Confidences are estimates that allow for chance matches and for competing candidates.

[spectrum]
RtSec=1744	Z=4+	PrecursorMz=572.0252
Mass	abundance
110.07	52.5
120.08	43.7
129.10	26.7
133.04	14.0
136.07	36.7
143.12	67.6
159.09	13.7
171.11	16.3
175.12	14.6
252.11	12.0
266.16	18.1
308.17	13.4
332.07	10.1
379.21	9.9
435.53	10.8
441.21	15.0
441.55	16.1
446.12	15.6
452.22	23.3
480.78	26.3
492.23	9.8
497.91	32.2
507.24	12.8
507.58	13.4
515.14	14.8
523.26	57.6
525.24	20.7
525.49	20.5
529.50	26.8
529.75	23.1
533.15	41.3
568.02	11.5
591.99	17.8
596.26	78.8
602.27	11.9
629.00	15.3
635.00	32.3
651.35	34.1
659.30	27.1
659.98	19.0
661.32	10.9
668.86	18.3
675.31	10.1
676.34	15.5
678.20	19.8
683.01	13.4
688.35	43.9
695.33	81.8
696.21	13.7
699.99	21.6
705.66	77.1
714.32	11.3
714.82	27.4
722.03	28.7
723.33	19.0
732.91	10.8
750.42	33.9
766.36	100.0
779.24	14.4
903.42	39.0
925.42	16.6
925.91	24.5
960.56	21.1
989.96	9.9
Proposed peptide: AVHKEFQQNNWHAVGC[Carbamidomethyl]GFR
Confidence: secure
Modifications: carbamidomethylation on C16
Theoretical neutral mass: 2284.0708 Da
Error: +0.4 ppm
Share of listed intensity explained: 55%
Cleavages seen: 13 of 18
Protein: Methionine adenosyltransferase 2 subunit beta (MAT2B, Q9NZL9)
Location: 43-61
Protein's organism: Homo sapiens
Annotated peaks: 766.36 -> y7; 695.33 -> y6; 596.26 -> y5; 705.66 -> y17(3+); 143.12 -> a2; 110.07 -> immonium H; 120.08 -> immonium F; 903.42 -> y8; 714.82 -> y12-17(2+); 659.30 -> y11(2+); 529.50 -> y17(4+); 925.91 -> y15(2+) 13C; 452.22 -> y8(2+); 529.75 -> y17(4+) 13C; 525.24 -> y13(3+); 723.33 -> y12(2+); 659.98 -> y16(3+); 266.16 -> internal-HK; 925.42 -> y15(2+); 171.11 -> b2; 175.12 -> y1; 133.04 -> immonium C(cam); 159.09 -> immonium W; 308.17 -> b3; 507.58 -> b12(3+) 13C; 507.24 -> b12(3+); 602.27 -> y10(2+); 379.21 -> y3

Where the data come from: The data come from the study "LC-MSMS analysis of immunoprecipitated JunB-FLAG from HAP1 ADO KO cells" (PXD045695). Species of origin: Homo sapiens. Sample conditions: strain: HAP1; material: cells; genotype: ADO knockout, transfected with JUNB-FLAG plasmid; health: chronic myelogenous leukemia derived cell line; treatment: non-targeting control siRNA; dose: 25 nM siRNA; medium: IMDM; extract: JUNB-FLAG immunoprecipitation (Flag-Trap), Arg-C digest. Peptides were fragmented with HCD and the spectra were recorded on Orbitrap Eclipse.